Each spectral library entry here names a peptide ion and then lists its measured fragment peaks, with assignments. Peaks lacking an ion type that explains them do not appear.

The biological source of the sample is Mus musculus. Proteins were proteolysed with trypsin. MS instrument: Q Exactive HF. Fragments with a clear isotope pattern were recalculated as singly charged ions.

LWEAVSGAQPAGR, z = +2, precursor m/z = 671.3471
[159.091, 8%] imm(W)
[175.119, 4%] y1
[183.076, 1%] int EA-H2O
[200.103, 7%] int AQ
[201.087, 1%] int EA
[216.099, 1%] int SGA
[232.140, 3%] y2
[272.175, 27%] a2
[300.155, 3%] int EAV
[300.170, 41%] b2
[303.177, 1%] y3
[316.129, 8%] int WE
[383.204, 4%] y4-NH3
[387.166, 11%] int WEA
[400.230, 24%] y4
[429.213, 12%] b3
[486.237, 3%] int WEAV
[500.250, 14%] b4
[511.263, 1%] y5-NH3
[528.288, 6%] y5
[571.324, 2%] a5
[581.303, 1%] b5-H2O
[599.324, 10%] b5
[656.347, 39%] y7
[726.358, 2%] y8-NH3
[743.379, 100%] b7
[842.447, 40%] y9
[913.484, 40%] y10
[1042.528, 61%] y11
Estimated probability: 99%